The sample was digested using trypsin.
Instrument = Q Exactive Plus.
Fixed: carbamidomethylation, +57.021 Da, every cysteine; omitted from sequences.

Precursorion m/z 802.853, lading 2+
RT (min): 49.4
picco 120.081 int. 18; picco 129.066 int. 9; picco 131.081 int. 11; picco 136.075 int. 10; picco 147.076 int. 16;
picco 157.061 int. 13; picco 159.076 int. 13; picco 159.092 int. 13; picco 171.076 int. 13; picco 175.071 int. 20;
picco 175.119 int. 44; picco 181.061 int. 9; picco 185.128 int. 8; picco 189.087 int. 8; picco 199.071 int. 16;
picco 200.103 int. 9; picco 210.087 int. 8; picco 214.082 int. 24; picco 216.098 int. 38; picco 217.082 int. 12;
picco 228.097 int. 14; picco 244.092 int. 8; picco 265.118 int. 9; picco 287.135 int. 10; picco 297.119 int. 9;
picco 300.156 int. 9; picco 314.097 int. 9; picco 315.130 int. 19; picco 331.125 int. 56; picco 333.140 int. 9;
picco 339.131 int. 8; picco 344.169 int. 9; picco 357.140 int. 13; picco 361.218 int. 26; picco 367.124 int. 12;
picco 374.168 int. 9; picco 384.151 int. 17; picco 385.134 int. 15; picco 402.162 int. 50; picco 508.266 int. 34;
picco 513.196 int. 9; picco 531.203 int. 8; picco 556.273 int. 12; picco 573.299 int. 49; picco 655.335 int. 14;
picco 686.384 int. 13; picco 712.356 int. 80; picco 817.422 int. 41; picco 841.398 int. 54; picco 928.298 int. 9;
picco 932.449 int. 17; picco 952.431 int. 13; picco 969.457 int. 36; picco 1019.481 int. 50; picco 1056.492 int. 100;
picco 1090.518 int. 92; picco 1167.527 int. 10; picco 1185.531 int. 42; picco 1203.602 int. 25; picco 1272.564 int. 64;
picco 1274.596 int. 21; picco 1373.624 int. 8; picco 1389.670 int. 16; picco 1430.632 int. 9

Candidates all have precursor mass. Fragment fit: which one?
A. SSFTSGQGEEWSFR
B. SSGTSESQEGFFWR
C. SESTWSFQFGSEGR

Best fit: B
b and y ions with a match: 3 for A, 12 for B and 2 for C.

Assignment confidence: 0.99
Interpreted peaks:
1056.492: y8
712.356: y5
1272.564: y10
841.398: y6
402.162: b5-18
175.119: y1
1185.531: y9
969.457: y7
508.266: y3
214.082: b3-18
175.071: b2
315.130: b4-18
120.081: F immonium
199.071: internal-SE-18
147.076: a2
655.335: y4
159.076: internal-GT
952.431: y7-17
171.076: internal-TS-18
159.092: W immonium
157.061: b2-18
217.082: internal-SE
131.081: internal-GT-28
1167.527: y9-18
1430.632: y12
344.169: y2-17
333.140: b4
189.087: internal-TS
531.203: b6-18
Likely interfering peptide: SQDAIASDMLPDVSR/2 at m/z 802.88, with b2 216.098, b3 331.125, y3 361.218, y5 573.299, y6 686.384, y7 817.422, y8 932.449, y9 1019.481, y10 1090.518, y11 1203.602, y13 1389.670